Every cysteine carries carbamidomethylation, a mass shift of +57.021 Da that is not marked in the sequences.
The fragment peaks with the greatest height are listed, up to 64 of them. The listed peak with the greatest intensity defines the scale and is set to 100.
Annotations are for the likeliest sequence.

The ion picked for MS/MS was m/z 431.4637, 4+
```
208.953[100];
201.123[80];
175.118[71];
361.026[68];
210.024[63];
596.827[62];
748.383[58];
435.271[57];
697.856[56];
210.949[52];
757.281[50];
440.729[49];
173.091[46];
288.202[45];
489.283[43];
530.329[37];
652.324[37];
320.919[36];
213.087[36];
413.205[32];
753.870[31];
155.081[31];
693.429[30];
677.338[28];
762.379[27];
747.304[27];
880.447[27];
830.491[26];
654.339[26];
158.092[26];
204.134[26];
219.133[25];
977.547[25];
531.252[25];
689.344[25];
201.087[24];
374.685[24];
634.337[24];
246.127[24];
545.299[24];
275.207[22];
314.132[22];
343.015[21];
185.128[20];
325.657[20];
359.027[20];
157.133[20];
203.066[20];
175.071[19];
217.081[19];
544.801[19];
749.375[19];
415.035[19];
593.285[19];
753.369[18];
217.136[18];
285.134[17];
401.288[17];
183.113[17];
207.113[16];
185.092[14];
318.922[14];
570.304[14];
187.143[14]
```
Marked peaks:
y2 +KK: 275.21
y6: 693.43
y7 +H: 830.49
y8 +F: 977.55
y8++: 489.28
y10++ +SQ: 596.83
y11++ +D: 654.34
y12++ +S: 697.86
y13++ +E: 762.38
y9-NH3++: 544.80
y12-NH3++: 689.34
y13-H2O++: 753.37
y13-NH3++: 753.87
y9-NH3++ 13C: 545.30
Candidates:
1) AGAESDSQFHFTGIKK: 99%
Elemental formula: C76H115N21O25
Error: -6.7 ppm
Matched intensity: 21%
Protein match: ATP synthase membrane subunit DAPIT, mitochondrial (Atp5mk, A0A3L7HY44)
Protein positions: 2-17
Neutral mass: 1721.826 Da
Stretches of unproven order: A1-A3, S7-Q8, F11-I14

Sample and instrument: Sample: Cricetulus griseus. Sample details: strain: CHO-K1 (monoclonal antibody producing); material: cells; medium: SFM-II; treatment: temperature shift to 31 °C. enzyme=trypsin. The mass spectrometer used was Orbitrap Eclipse, with HCD as the fragmentation method.